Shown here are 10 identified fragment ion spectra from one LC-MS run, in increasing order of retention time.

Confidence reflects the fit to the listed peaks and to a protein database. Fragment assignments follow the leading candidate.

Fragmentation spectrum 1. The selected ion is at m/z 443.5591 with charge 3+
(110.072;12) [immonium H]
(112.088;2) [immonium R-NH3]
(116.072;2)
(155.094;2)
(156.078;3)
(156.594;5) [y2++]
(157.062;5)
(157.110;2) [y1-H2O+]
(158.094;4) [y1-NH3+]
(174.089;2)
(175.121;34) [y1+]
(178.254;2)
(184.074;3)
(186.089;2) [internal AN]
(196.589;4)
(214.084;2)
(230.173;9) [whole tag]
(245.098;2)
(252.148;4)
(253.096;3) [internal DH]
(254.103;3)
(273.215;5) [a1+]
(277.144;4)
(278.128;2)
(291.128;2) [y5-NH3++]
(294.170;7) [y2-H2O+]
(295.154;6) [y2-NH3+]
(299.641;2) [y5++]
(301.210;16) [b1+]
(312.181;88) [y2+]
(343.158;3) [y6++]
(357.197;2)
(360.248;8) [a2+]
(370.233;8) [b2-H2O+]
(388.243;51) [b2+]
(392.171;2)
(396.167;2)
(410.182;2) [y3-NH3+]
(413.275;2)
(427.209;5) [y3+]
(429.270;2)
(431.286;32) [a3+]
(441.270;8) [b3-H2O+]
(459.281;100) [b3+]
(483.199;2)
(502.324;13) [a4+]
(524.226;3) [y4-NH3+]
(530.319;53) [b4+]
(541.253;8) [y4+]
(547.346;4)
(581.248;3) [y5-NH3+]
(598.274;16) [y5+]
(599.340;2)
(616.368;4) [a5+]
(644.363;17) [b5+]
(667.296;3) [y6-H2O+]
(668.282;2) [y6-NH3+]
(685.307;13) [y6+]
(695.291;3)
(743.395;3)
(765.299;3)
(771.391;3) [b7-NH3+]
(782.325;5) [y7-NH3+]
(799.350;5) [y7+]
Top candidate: (+229.16)-ASAANSGNDHR
Confidence: 99%
Formula: C49[13C]4H86N19[15N]O20 | Share of listed intensity explained: 90% | Source protein: Glutamine synthetase catalytic region (Dhaf_1327, B8G265) | Stretches of unproven order: none

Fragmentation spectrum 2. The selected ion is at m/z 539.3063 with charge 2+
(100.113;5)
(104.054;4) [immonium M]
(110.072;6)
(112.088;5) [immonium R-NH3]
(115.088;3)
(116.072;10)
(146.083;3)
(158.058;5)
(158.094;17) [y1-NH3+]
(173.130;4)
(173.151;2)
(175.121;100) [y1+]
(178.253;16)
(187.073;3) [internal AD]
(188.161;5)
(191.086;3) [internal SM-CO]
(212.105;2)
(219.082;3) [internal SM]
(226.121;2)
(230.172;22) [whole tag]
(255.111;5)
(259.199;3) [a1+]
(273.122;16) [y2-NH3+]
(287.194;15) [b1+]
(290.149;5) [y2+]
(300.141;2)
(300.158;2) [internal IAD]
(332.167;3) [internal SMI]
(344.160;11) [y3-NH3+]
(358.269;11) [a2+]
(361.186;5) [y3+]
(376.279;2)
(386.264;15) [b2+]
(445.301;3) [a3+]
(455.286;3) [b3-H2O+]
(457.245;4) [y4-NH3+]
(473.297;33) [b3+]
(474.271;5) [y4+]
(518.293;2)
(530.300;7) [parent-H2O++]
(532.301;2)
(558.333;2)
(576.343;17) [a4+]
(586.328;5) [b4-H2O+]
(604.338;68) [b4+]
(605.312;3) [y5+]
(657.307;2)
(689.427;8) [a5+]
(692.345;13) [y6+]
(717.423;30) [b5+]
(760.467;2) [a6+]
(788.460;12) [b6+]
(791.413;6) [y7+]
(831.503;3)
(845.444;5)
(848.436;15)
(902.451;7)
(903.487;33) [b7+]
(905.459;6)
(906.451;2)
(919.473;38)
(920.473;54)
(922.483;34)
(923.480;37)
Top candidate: (+229.16)-GVSMIADR
Confidence: 99%
Formula: C42[13C]4H81N12[15N]O14S | Share of listed intensity explained: 64% | Source protein: Elongation factor G (fusA, B8G1W3) | Stretches of unproven order: none

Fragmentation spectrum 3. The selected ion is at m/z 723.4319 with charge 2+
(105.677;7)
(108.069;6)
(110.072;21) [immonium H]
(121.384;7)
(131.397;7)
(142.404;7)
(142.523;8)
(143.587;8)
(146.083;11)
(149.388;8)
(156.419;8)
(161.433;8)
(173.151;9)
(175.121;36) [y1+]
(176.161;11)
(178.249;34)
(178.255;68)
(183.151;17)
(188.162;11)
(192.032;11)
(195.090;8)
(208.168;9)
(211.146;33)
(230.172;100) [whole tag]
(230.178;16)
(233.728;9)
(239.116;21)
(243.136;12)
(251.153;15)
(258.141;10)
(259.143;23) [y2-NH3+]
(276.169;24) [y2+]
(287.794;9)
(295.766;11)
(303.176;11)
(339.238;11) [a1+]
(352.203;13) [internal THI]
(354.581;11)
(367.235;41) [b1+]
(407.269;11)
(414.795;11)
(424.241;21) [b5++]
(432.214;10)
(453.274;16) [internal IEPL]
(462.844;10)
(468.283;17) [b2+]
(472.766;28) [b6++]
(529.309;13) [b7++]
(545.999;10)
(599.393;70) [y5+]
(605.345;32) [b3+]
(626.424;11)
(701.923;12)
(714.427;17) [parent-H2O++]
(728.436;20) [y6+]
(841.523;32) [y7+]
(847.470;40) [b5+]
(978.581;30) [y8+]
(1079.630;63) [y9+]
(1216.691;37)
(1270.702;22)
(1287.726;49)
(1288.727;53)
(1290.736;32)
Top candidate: (+229.16)-HTHIEPLITR
Confidence: 99%
Formula: C62[13C]4H109N18[15N]O17 | Share of listed intensity explained: 49% | Source protein: L-seryl-tRNA(Sec) selenium transferase (selA, B8FUK2) | Stretches of unproven order: none

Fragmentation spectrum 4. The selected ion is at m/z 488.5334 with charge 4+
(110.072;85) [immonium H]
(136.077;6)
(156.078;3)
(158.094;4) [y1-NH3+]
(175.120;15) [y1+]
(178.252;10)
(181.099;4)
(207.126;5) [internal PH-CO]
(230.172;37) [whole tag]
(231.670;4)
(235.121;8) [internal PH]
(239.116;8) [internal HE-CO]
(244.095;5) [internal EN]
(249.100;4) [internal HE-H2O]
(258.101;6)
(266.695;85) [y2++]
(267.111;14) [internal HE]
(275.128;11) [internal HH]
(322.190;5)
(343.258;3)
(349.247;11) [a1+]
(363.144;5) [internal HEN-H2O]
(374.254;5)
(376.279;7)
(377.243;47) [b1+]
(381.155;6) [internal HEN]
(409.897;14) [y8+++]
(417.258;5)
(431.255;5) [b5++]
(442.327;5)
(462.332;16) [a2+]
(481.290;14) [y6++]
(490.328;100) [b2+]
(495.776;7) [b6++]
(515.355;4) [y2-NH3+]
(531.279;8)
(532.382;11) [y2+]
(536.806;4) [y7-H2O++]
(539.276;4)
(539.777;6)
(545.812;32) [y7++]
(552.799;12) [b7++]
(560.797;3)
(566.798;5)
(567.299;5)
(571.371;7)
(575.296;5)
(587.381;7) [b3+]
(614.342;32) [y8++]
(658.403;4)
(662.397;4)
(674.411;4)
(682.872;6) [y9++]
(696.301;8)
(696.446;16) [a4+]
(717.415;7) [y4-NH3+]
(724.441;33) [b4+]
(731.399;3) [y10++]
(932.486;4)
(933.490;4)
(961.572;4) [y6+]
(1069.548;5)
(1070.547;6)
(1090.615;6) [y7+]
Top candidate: (+229.16)-FIPHHENISDK(+229.16)R
Confidence: 99%
Formula: C82[13C]8H141N23[15N]2O23 | Share of listed intensity explained: 82% | Source protein: Cation diffusion facilitator family transporter (Dhaf_2381, B8FTH6) | Stretches of unproven order: I8-D10

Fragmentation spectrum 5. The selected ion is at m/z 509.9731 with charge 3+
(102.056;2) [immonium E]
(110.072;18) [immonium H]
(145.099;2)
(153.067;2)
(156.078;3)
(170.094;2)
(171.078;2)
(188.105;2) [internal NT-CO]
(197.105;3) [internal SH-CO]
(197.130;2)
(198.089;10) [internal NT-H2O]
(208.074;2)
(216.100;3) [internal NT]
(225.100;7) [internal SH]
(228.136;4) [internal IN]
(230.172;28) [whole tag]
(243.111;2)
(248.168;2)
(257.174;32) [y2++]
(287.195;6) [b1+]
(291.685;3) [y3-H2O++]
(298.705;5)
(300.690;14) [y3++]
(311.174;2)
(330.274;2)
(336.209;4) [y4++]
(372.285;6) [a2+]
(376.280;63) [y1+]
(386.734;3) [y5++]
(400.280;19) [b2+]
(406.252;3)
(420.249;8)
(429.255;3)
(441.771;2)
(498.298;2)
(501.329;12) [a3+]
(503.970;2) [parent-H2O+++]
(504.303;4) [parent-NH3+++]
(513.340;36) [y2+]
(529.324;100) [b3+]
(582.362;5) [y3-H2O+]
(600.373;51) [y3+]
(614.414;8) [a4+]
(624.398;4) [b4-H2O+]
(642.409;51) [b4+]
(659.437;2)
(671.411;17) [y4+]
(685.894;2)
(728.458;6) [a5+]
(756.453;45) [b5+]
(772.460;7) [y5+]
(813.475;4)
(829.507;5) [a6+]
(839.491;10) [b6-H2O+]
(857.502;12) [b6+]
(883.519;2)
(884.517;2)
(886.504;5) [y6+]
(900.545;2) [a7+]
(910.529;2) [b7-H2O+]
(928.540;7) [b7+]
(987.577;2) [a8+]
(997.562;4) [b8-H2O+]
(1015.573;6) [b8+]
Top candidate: (+229.16)-GLEINTASHK(+229.16)
Confidence: 99%
Formula: C61[13C]8H116N16[15N]2O20 | Share of listed intensity explained: 92% | Source protein: Stage 0 sporulation protein A homolog (Dhaf_1529, B8FP56) | Stretches of unproven order: none

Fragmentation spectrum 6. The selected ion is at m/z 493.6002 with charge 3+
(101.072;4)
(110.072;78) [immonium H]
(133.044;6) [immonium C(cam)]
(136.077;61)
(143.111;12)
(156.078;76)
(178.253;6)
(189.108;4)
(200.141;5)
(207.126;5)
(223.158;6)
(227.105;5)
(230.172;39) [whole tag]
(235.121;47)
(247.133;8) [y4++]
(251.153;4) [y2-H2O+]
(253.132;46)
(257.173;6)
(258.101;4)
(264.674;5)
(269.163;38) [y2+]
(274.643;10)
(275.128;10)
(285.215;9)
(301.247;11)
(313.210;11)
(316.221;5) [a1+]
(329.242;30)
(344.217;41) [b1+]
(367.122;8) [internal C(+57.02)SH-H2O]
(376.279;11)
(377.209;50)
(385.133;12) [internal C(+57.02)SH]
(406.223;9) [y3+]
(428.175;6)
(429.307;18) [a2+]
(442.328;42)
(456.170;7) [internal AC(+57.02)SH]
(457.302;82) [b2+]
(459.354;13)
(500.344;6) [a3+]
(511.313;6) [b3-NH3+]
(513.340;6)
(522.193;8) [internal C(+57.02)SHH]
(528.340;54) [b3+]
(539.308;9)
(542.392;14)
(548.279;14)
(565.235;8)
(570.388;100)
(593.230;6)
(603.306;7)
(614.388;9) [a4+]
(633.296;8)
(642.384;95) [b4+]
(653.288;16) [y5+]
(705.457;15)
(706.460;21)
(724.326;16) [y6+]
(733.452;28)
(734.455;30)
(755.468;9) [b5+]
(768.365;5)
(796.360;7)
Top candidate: (+229.16)-NLANLAC(+57.02)SHHI
Confidence: 99%
Formula: C60[13C]4H104N19[15N]O18S | Share of listed intensity explained: 43% | Source protein: PHP domain protein (Dhaf_3099, B8G061) | Stretches of unproven order: H10-I11

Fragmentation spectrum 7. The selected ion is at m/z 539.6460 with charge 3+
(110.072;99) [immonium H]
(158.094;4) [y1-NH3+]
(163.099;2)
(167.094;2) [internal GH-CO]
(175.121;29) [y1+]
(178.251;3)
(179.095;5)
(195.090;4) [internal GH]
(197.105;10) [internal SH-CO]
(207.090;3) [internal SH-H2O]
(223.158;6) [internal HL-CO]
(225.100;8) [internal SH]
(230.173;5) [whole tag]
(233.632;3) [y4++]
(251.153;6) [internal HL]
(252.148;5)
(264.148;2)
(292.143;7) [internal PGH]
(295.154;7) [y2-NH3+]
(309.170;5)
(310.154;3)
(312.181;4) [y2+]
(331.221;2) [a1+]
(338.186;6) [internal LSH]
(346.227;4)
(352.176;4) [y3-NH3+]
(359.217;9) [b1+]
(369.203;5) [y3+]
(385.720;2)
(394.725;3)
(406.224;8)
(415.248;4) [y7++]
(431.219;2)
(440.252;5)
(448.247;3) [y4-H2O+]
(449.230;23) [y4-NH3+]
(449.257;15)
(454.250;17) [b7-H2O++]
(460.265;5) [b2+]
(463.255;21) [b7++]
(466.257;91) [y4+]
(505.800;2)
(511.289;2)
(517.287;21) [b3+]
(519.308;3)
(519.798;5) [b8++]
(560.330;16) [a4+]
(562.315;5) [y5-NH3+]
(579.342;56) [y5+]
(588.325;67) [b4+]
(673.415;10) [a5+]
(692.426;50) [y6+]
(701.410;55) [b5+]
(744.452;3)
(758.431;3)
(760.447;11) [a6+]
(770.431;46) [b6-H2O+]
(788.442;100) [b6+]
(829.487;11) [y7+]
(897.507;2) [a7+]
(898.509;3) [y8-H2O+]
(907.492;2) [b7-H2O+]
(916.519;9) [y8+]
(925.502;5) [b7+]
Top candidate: (+229.16)-ETGALSHLLPGHR
Confidence: 99%
Formula: C68[13C]4H118N21[15N]O20 | Share of listed intensity explained: 92% | Source protein: Nitrate reductase (napA, B8G227) | Stretches of unproven order: none

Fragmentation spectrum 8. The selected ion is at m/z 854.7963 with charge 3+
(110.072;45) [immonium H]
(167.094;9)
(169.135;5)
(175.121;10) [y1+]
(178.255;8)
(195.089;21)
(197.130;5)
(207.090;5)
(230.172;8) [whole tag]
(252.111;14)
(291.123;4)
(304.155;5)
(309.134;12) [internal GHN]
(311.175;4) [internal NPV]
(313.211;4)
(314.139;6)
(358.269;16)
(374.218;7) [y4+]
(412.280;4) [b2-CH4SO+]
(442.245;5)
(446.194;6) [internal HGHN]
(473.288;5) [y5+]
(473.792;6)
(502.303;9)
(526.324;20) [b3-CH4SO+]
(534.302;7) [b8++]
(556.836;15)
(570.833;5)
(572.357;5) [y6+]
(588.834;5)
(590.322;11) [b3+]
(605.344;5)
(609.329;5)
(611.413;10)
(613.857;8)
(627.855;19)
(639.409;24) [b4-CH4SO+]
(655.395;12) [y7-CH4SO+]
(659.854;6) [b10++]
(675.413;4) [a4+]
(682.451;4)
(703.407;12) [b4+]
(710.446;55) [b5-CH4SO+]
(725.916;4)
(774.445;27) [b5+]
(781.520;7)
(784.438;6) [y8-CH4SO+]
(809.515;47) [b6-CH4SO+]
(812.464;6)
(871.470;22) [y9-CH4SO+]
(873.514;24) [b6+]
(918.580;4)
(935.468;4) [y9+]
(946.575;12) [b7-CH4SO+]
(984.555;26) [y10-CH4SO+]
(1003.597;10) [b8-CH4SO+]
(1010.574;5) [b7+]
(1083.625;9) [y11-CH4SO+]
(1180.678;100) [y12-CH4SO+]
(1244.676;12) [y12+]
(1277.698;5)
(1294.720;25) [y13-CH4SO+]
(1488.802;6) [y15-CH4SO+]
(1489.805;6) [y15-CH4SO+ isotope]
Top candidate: (+229.16)-M(+15.99)VNIAVHGHNPVLSEM(+15.99)VVGAAR
Confidence: 99%
Formula: C107[13C]4H185N32[15N]O32S2 | Share of listed intensity explained: 73% | Source protein: Carbon monoxide dehydrogenase (Dhaf_2798, B8FXA3) | Stretches of unproven order: M1-N3, H9-N10, P11-L13, S14-M16, G19-A21

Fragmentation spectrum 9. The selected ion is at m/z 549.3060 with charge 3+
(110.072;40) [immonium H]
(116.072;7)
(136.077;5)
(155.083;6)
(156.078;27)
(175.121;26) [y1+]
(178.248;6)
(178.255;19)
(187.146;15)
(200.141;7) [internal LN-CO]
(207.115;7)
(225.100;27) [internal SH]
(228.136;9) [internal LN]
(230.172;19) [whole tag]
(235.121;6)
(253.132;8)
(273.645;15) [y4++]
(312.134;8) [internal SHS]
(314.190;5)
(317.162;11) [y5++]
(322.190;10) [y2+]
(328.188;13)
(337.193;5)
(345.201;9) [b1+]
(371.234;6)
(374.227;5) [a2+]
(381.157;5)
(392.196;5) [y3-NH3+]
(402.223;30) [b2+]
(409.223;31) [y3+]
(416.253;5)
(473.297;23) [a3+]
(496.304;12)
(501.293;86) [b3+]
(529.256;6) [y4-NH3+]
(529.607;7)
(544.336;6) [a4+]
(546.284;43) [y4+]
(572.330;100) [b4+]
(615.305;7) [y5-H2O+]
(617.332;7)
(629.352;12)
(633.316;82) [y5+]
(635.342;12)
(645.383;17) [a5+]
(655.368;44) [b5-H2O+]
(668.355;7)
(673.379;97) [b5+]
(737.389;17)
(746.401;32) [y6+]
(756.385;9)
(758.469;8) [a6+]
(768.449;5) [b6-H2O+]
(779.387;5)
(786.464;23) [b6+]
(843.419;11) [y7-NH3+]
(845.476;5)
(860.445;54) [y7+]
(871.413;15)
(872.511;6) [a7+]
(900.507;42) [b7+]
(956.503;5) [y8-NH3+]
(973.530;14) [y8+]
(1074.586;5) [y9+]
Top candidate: (+229.16)-DGVATLNLSHSFR
Confidence: 99%
Formula: C69[13C]4H117N20[15N]O22 | Share of listed intensity explained: 79% | Source protein: Spore germination protein-like protein (Dhaf_4218, B8FTY3) | Stretches of unproven order: none

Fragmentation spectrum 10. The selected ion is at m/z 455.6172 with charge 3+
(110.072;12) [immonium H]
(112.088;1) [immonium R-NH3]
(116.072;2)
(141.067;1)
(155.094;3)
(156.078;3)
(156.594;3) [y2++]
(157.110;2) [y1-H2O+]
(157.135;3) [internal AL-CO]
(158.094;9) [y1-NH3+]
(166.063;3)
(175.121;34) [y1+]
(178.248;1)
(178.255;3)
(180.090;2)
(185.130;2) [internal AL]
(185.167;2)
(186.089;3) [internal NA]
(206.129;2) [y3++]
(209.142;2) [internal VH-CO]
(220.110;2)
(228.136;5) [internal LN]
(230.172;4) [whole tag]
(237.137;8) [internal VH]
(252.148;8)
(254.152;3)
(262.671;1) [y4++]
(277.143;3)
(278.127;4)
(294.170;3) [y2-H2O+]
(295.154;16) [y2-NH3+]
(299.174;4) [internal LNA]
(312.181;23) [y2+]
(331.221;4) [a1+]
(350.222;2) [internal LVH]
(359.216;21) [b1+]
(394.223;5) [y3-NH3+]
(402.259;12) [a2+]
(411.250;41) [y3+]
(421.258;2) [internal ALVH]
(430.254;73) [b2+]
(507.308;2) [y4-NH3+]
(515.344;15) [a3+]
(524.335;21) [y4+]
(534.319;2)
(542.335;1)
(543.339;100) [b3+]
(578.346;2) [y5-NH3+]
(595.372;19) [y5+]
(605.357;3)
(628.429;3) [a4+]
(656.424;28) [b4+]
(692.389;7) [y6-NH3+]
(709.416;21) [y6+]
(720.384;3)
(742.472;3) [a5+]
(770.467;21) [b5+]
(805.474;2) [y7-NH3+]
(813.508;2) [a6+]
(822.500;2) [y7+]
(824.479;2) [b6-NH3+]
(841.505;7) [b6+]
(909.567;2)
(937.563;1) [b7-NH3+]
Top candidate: (+229.16)-EALLNALVHR
Confidence: 99%
Formula: C58[13C]4H106N17[15N]O16 | Share of listed intensity explained: 91% | Source protein: Putative transcriptional regulator (Dhaf_4703, B8FXU7) | Stretches of unproven order: none

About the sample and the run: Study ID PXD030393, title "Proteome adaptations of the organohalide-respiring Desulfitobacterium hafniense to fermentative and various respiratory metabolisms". Source species: Desulfitobacterium hafniense DCB-2. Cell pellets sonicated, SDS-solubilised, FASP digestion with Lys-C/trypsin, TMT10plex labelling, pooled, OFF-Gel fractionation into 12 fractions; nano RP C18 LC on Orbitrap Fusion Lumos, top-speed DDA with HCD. Sample details: strain: DCB-2; material: cells; extract: OFF-Gel peptide fraction; fraction: 10. Proteins were cut into peptides with trypsin. Spectra were recorded on Orbitrap Fusion Lumos using HCD fragmentation.